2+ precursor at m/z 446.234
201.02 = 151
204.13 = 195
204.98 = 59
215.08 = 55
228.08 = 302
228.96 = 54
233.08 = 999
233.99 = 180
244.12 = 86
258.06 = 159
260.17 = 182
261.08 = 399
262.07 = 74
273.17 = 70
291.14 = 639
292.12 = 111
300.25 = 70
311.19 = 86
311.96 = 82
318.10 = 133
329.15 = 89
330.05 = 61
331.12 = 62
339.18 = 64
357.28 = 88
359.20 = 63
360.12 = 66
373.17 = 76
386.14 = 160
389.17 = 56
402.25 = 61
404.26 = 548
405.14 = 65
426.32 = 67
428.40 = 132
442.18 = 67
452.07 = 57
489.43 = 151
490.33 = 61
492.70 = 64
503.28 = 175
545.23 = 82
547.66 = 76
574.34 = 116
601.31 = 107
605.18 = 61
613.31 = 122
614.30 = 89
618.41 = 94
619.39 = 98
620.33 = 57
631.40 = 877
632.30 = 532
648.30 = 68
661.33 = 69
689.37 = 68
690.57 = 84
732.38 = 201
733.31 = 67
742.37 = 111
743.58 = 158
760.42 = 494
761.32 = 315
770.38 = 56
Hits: {"MEGAVLSGK": "99%"}
Modified residues: none; Elemental formula: C37H66N10O13S; Explained intensity: 51%; Bonds covered: 7 of 8; Measured neutral mass: 890.453 Da; Residues whose order the peaks leave open: G8-K9
Peaks accounted for: 204.13 y_2 | 233.08 a_2 | 261.08 b_2 | 273.17 y_3-H2O | 291.14 y_3 | 318.10 b_3 | 389.17 b_4 | 404.26 y_4 | 405.14 y_4 iso1 | 503.28 y_5 | 574.34 y_6 | 601.31 b_6 | 631.40 y_7 | 742.37 y_8-H2O | 760.42 y_8 | 761.32 y_8 iso1

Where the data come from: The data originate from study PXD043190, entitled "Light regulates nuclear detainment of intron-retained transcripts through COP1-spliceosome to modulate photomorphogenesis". Organism(s): Arabidopsis thaliana. The sample: genotype: DCS5 overexpression (YFP tag); treatment: immunoprecipitation bait DCS5 (YFP tag). The protein sample was treated with trypsin for digestion. Recorded with HCD fragmentation (instrument: Orbitrap Fusion). Low-resolution MS/MS; allow 0.5 m/z on fragment masses.